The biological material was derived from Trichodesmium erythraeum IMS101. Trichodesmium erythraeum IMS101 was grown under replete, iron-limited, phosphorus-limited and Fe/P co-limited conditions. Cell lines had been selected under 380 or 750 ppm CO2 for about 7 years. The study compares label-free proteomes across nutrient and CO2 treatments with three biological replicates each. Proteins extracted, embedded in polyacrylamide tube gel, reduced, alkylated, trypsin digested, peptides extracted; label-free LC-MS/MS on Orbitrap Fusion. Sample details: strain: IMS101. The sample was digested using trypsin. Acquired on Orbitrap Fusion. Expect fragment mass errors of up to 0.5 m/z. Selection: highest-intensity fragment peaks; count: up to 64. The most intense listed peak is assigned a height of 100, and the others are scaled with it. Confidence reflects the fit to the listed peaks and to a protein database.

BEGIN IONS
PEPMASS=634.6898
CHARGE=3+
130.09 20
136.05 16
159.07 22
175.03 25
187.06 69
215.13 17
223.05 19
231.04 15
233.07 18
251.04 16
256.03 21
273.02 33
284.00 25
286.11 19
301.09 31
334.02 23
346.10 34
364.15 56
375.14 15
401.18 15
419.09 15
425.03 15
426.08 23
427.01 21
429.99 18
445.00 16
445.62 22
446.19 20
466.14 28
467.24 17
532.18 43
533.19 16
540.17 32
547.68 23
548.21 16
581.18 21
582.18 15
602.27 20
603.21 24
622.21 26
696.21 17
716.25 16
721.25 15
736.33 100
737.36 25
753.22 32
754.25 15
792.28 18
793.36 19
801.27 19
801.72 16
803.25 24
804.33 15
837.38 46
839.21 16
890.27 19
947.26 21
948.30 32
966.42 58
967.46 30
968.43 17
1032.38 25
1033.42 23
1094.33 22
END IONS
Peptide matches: {"TIAALSTLVTQSNNLIDK": "90%"}
Modifications: none | Theoretical neutral mass: 1901.0470 Da | Mass error: +0.3 ppm | Matched intensity: 15% | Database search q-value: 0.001 | Protein: Na-Ca exchanger/integrin-beta4 (Tery_4754, Q10VL5) | Residues: 2072-2089 | Observed mass: 1901.048 Da
Assignments: 187.06 a2, 1032.38 y9, 803.25 y7, 130.09 y1-NH3, 602.27 y5, 286.11 b3, 215.13 b2, 716.25 y6, 375.14 y3, 804.33 y7 13C